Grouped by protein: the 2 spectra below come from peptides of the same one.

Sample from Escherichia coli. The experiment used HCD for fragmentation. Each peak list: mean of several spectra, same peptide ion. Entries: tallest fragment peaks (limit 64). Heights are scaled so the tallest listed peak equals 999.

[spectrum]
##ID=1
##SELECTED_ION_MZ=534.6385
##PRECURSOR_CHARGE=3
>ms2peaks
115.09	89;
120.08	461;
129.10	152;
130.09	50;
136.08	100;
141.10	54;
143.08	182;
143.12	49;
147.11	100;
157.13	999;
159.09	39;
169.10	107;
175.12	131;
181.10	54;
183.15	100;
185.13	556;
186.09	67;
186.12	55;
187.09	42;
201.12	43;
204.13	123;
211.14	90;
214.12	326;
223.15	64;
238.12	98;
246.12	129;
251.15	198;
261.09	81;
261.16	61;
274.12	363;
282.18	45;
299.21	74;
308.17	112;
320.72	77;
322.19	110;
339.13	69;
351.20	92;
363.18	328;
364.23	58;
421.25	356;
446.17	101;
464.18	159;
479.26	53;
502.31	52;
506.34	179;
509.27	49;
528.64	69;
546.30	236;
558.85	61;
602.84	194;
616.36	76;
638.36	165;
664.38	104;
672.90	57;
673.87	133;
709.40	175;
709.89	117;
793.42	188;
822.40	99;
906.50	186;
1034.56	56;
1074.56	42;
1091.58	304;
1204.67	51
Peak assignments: {"157.13": "a2", "185.13": "b2", "120.08": "imm F", "214.12": "int(AAA)", "1091.58": "y10", "546.30": "y10++", "602.84": "y11++", "793.42": "y7", "906.50": "y8", "143.08": "int(AA)", "638.36": "y12++", "673.87": "y13++", "204.13": "y2", "664.38": "y6", "115.09": "int(AA-CO)", "528.64": "precursor-H2O+++", "186.09": "int(GQ)", "261.16": "y3", "1034.56": "y9", "186.12": "y2-H2O", "1204.67": "y11", "509.27": "y9-NH3++", "1074.56": "y10-NH3"}
Leading candidate: ALAAALGQIEKQFGKG (0.99)

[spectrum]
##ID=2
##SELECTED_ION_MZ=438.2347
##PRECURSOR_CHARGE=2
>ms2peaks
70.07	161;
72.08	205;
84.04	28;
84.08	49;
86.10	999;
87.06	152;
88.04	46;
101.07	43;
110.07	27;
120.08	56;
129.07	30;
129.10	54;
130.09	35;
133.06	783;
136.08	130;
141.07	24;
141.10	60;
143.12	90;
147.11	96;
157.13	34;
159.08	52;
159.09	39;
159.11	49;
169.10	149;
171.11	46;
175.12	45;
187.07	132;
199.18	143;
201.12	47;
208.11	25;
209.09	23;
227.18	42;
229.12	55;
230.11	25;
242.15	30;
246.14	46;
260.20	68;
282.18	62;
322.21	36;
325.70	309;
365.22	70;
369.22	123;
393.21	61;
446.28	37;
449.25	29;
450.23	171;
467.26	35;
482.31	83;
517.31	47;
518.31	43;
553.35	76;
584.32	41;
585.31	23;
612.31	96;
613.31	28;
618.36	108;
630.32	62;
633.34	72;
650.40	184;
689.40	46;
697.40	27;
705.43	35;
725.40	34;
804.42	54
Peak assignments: {"86.10": "imm L/I", "187.07": "b2", "618.36": "y5", "147.11": "y1", "260.20": "y2", "129.10": "y1-H2O", "804.42": "y7", "159.08": "a2", "84.08": "imm K-NH3", "517.31": "y4", "689.40": "y6", "159.09": "imm W", "446.28": "y3", "130.09": "y1-NH3", "230.11": "a3"}
Leading candidate: AN[+0.9840]ATAWLK (0.99)

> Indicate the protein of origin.
Protein RecA (recA, P0A7G6).

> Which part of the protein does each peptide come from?
ALAAALGQIEKQFGKG (10-25), ANATAWLK (304-311).

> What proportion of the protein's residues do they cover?
24 of 353 amino acid residues (7%).